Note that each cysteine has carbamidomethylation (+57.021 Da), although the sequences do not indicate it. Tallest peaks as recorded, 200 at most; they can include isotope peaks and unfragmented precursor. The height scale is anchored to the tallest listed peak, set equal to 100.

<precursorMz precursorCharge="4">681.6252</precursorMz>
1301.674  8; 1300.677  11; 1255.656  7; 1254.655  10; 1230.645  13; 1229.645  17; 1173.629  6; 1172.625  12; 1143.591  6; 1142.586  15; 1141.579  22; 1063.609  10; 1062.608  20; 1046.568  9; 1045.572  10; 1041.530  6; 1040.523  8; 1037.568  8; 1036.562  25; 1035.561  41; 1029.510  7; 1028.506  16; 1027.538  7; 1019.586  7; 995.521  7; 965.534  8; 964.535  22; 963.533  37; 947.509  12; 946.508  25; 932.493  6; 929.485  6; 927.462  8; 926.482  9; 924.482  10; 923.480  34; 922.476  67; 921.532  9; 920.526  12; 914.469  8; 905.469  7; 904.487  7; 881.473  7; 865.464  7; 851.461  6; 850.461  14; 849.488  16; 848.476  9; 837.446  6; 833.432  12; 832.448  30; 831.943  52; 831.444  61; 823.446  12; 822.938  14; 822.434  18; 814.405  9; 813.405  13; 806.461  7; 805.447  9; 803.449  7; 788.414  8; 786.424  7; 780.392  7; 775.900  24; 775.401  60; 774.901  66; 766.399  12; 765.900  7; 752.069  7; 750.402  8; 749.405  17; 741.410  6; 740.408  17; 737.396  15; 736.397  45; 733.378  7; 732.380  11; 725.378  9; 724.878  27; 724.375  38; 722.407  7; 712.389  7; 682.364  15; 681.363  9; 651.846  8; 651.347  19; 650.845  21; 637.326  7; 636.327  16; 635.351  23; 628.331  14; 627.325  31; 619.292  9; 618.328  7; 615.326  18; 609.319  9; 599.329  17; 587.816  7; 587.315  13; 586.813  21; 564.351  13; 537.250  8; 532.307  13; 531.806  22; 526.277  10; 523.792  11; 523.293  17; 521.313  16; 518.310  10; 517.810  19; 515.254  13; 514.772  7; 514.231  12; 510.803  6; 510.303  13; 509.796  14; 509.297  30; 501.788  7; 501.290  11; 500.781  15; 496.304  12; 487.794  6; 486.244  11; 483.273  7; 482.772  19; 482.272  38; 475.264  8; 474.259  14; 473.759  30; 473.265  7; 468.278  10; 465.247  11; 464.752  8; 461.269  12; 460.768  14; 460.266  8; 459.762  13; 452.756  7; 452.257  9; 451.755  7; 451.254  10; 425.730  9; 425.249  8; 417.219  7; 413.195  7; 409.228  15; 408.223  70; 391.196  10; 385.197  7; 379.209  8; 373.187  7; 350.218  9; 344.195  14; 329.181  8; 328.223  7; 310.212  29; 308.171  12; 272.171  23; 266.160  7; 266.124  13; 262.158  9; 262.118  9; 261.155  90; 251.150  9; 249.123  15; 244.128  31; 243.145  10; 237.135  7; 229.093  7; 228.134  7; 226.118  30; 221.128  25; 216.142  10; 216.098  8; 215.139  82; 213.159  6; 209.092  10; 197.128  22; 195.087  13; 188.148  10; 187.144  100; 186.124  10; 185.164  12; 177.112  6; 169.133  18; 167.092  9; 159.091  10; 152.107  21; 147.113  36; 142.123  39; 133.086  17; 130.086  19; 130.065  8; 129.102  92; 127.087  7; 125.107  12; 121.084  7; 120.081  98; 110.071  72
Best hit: LTLVHK(carb)NNVLTFAGHLWTNIFNK
Probability correct: 90%
Runners-up: -
Mods: carbamylation on K6; Formula: C127H195N35O32; Precursor error: +0.4 ppm; Share of listed intensity explained: 68%; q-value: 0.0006; Protein: 3-isopropylmalate dehydrogenase (leuB, O86504); Position in protein: 181-203; Precursor neutral mass: 2722.472 Da
Ion assignments:
110.071 → imm(H)
120.081 → imm(F)
121.084 → imm(F) isotope
129.102 → y(1)-H2O
130.086 → y(1)-NH3
147.113 → y(1)
159.091 → imm(W)
167.092 → internal GH-CO
185.164 → internal LV-CO
187.144 → a(2)
188.148 → a(2) isotope
195.087 → internal GH
197.128 → b(2)-H2O
213.159 → internal LV
215.139 → b(2)
216.098 → internal TN
216.142 → b(2) isotope
221.128 → internal TF-CO
228.134 → internal NI
229.093 → internal NN
237.135 → internal VH
243.145 → y(2)-H2O
244.128 → y(2)-NH3
249.123 → internal TF
251.150 → internal HL
261.155 → y(2)
262.118 → internal FN
262.158 → y(2) isotope
266.124 → internal AGH
308.171 → internal GHL
310.212 → b(3)-H2O
328.223 → b(3)
329.181 → internal TNI
350.218 → internal LVH
379.209 → internal AGHL
391.196 → y(3)-NH3
408.223 → y(3)
409.228 → y(3) isotope
413.195 → internal FAGH
425.249 → b(7)++
473.265 → b(8)-H2O++
473.759 → b(8)-NH3++
474.259 → b(8)-NH3++ isotope
482.272 → b(8)++
482.772 → b(8)++ isotope
483.273 → b(8)++ 2nd isotope
521.313 → y(4)
523.293 → b(9)-NH3++
523.792 → b(9)-NH3++ isotope
531.806 → b(9)++
532.307 → b(9)++ isotope
537.250 → internal HK(carb)NN
564.351 → b(5)
586.813 → y(9)++
587.315 → y(9)++ isotope
587.816 → y(9)++ 2nd isotope
615.326 → y(10)++
618.328 → y(5)-NH3
635.351 → y(5)
650.845 → y(11)++
651.347 → y(11)++ isotope
651.846 → y(11)++ 2nd isotope
724.375 → y(12)++
724.878 → y(12)++ isotope
725.378 → y(12)++ 2nd isotope
736.397 → y(6)
737.396 → y(6) isotope
765.900 → y(13)-H2O++
766.399 → y(19)+++
774.901 → y(13)++
775.401 → y(13)++ isotope
775.900 → y(13)++ 2nd isotope
822.434 → y(14)-H2O++
822.938 → y(14)-H2O++ isotope
823.446 → y(14)-H2O++ 2nd isotope
831.444 → y(14)++
831.943 → y(14)++ isotope
832.448 → y(14)++ 2nd isotope
849.488 → b(7)
922.476 → y(7)
923.480 → y(7) isotope
924.482 → y(7) 2nd isotope
929.485 → y(16)-NH3++
946.508 → b(8)-NH3
947.509 → b(8)-NH3 isotope
963.533 → b(8)
964.535 → b(8) isotope
965.534 → b(8) 2nd isotope
1035.561 → y(8)
1036.562 → y(8) isotope
1037.568 → y(8) 2nd isotope
1045.572 → b(9)-NH3
1046.568 → b(9)-NH3 isotope
1062.608 → b(9)
1063.609 → b(9) isotope
1172.625 → y(9)
1173.629 → y(9) isotope
1229.645 → y(10)
1230.645 → y(10) isotope
1300.677 → y(11)
1301.674 → y(11) isotope

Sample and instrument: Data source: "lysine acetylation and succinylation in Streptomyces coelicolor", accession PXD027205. Organism of origin: Streptomyces coelicolor. The study maps lysine acetylation and succinylation in Streptomyces coelicolor and tests how deleting the sirtuin-type deacylases CobB1 and CobB2 changes them. Wild type was profiled for the acetylome, and wild type, ∆SccobB1 and ∆SccobB2 were quantified in three biological replicates after antibody enrichment of acetylated or succinylated peptides. Experimental condition: strain: M145; material: mycelium cells; medium: TSB with 50 mM glucose; time: log phase, 2 days. Protease: trypsin. Instrument: Q Exactive HF-X (fragmentation by HCD).